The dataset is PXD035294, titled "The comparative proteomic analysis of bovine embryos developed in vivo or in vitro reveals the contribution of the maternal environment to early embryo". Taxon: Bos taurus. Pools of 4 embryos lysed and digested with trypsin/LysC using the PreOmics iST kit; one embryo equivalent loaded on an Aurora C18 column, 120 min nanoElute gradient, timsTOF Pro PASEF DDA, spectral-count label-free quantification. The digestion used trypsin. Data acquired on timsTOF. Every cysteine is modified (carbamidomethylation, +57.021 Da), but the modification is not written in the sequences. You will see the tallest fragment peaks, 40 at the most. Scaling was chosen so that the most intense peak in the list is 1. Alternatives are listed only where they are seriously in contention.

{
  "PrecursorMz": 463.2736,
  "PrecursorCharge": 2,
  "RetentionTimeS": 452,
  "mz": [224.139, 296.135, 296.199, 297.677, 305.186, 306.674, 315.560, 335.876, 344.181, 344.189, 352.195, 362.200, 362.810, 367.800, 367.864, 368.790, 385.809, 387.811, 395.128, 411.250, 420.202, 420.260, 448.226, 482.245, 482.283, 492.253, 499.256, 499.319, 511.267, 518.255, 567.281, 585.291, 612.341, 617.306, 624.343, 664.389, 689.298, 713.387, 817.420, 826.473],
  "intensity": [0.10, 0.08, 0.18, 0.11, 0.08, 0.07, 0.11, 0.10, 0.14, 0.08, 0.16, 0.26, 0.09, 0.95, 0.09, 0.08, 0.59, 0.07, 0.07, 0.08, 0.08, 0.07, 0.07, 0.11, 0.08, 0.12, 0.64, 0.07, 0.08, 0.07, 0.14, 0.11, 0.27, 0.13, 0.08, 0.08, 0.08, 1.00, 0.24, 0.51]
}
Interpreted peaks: y4 = 362.200, y5 = 499.256, y6 = 612.341, y6(2+) = 306.674, y7 = 713.387, y8 = 826.473, y4-H2O = 344.189, internal HSA = 296.135, internal TIH = 352.195
Possible peptides:
- VLTIHSAGK (very high)
Molecular formula: C41H72N12O12; Theoretical neutral mass: 924.5393 Da; Share of listed intensity explained: 41%; Bonds covered: 5 of 8; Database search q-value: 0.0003; Source protein: Poly [ADP-ribose] polymerase (PARP16, A0A3Q1M0E5); Location: 158-166